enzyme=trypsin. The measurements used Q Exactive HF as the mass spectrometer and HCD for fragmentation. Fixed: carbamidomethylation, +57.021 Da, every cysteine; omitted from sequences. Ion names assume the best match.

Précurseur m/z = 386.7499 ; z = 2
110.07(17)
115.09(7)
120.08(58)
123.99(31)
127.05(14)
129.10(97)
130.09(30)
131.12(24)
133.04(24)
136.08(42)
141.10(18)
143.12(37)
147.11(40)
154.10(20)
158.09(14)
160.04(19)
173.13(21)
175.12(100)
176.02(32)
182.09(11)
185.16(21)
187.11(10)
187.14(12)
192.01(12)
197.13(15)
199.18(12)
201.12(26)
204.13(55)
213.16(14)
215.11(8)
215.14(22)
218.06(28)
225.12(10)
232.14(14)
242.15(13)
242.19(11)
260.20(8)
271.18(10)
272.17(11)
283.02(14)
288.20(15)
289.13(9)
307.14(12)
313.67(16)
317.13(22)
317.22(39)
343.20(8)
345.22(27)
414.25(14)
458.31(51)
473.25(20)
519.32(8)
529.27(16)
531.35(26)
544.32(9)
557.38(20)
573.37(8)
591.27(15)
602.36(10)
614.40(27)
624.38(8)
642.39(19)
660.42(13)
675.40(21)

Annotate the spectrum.
* 147.11 = y1 +K
* 204.13 = y2 +G
* 317.22 = y3 +L
* 531.35 = y5 +TL
* 242.15 = b2 +IQ
* 129.10 = y1-H2O
* 130.09 = y1-NH3
* 187.11 = y2-NH3
* 642.39 = y6-NH3
* 225.12 = b2-NH3

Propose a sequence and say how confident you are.
IQTLLGK (90%)